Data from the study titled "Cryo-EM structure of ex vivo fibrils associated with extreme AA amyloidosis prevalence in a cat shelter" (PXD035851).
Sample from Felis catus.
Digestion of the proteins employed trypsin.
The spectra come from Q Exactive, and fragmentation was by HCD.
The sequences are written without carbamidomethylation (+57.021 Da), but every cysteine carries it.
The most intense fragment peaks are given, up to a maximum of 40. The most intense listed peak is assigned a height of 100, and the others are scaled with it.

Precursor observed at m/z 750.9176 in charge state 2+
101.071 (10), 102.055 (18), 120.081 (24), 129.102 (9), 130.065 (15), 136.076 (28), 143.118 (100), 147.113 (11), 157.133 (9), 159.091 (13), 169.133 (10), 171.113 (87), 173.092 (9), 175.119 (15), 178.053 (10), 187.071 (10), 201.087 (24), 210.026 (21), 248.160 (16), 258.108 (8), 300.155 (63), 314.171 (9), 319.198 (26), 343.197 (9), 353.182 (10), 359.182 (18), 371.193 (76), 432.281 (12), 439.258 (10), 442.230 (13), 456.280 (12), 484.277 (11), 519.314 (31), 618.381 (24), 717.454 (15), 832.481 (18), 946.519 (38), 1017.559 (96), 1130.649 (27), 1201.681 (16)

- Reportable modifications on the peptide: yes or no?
  None to report.

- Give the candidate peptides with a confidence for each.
  GLEAIANDVVSLATK (prob. 99%)

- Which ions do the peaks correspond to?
  147.113 -> y1, 248.160 -> y2, 319.198 -> y3, 432.281 -> y4, 519.314 -> y5, 618.381 -> y6, 717.454 -> y7, 832.481 -> y8, 946.519 -> y9, 1017.559 -> y10, 1130.649 -> y11, 1201.681 -> y12, 171.113 -> b2, 300.155 -> b3, 371.193 -> b4, 484.277 -> b5, 129.102 -> y1-H2O, 353.182 -> b4-H2O, 143.118 -> a2, 343.197 -> a4, 456.280 -> a5, 173.092 -> internal-AT, 201.087 -> internal-EA, 314.171 -> internal-LEA, 102.055 -> E immonium